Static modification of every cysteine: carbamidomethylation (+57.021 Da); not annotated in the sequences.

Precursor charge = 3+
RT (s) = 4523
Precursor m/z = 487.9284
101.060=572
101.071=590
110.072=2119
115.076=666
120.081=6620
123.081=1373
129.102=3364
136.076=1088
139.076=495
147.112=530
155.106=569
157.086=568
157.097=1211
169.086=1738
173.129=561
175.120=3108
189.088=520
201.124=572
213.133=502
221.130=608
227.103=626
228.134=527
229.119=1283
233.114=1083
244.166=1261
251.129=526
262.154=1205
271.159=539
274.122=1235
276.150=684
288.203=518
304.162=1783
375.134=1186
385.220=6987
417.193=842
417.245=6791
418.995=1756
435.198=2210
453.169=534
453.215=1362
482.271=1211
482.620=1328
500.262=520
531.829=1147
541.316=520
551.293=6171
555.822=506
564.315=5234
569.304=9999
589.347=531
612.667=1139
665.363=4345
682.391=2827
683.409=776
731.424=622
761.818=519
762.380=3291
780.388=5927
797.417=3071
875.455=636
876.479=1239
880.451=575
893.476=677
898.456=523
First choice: RIDPSLDTFLER
Probability: 99%
Modified residues: none
Molecular formula: C64H104N18O21
Calculated mass: 1460.7623 Da
Precursor mass error: +0.7 ppm
Share of listed intensity explained: 64%
Backbone bonds with an ion: 9 of 11
Order not shown by the fragments: R1-D3
Assigned peaks: 569.304 = b5, 385.220 = b3, 417.245 = y3, 120.081 = immonium F, 551.293 = b5-H2O, 780.388 = y6, 564.315 = y4, 665.363 = y5, 762.380 = y6-H2O, 175.120 = y1, 797.417 = b7, 682.391 = b6, 304.162 = y2, 229.119 = int ID, 482.271 = b4, 276.150 = b5-H2O++, 893.476 = y7, 875.455 = y7-H2O, 880.451 = b8-H2O, 201.124 = int SL, 173.129 = int SL-CO, 898.456 = b8

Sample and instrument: Sample organism: Homo sapiens. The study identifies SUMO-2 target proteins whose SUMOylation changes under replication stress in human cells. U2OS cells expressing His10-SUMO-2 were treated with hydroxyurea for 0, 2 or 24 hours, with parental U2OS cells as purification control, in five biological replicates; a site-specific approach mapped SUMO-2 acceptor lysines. The sample: strain: U2OS; treatment: untreated; time: 0 h; extract: His10-SUMO-2 conjugate purification (denaturing). Enzyme: trypsin. Fragmentation was done with HCD.